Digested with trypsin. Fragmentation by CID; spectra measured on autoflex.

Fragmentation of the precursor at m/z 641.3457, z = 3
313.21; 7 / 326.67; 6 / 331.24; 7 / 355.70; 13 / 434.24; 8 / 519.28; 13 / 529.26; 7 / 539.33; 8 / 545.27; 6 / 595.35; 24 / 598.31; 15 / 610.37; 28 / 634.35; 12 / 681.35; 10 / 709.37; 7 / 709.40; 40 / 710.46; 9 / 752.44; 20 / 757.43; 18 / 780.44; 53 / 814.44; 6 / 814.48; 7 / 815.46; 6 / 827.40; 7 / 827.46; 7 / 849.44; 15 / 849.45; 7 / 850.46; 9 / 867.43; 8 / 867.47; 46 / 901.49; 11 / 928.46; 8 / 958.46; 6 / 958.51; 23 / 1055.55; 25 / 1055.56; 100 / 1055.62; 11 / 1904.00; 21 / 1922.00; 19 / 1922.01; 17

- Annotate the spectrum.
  {"331.24": "y3", "434.24": "b8²⁺", "519.28": "y11-H2O²⁺", "539.33": "y5", "595.35": "b5", "598.31": "y13-H2O²⁺", "610.37": "y6", "709.40": "b6", "752.44": "a7", "757.43": "y7", "780.44": "b7", "814.44": "y8", "849.45": "b8-H2O", "867.47": "b8", "901.49": "y9", "958.51": "y10", "1055.56": "y11", "1922.01": "prec"}

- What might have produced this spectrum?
  IRPLDNASPGSGFAAHLAK
Reliability: very high

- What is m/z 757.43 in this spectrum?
  The annotation at m/z 757.43 is y7, which stands for the last 7 residues (FAAHLAK), charge 1+.

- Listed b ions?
  b5, b6, b7 and b8.